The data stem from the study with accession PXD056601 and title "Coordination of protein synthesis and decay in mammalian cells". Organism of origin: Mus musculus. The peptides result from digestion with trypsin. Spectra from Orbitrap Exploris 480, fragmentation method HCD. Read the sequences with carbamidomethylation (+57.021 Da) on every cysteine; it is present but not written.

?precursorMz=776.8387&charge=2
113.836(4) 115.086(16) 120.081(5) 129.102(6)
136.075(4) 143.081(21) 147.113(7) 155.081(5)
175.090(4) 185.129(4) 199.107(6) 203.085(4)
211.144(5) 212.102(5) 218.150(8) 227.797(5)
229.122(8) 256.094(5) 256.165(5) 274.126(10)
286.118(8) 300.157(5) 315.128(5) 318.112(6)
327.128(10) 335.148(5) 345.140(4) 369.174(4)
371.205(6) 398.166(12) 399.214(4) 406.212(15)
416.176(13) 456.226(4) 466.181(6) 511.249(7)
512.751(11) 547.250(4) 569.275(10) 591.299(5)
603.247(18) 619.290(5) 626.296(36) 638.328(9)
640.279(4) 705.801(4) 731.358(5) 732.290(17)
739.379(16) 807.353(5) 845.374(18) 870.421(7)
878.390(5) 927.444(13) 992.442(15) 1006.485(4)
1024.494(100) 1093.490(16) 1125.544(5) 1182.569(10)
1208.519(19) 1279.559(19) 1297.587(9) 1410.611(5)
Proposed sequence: AAMADTFLEHMCR
Assignment confidence: near certain
Molecular formula: C64H101N19O20S3
Calculated mass: 1551.6632 Da
Precursor mass error: -0.3 ppm
Share of listed intensity explained: 32%
Bond coverage: 9 of 12
Protein match: Pyruvate kinase PKM (Pkm, P52480)
Residues: 20-32
Protein's organism: Mus musculus
Neutral mass: 1551.663 Da
Peak labels: 115.086 is a2+, 120.081 is imm(F), 143.081 is b2+, 274.126 is b3+, 318.112 is int(MAD), 335.148 is y2+, 547.250 is y8++, 603.247 is y4+, 640.279 is y10++, 705.801 is y11++, 732.290 is y5+, 845.374 is y6+, 992.442 is y7+, 1093.490 is y8+, 1208.519 is y9+, 1279.559 is y10+, 1410.611 is y11+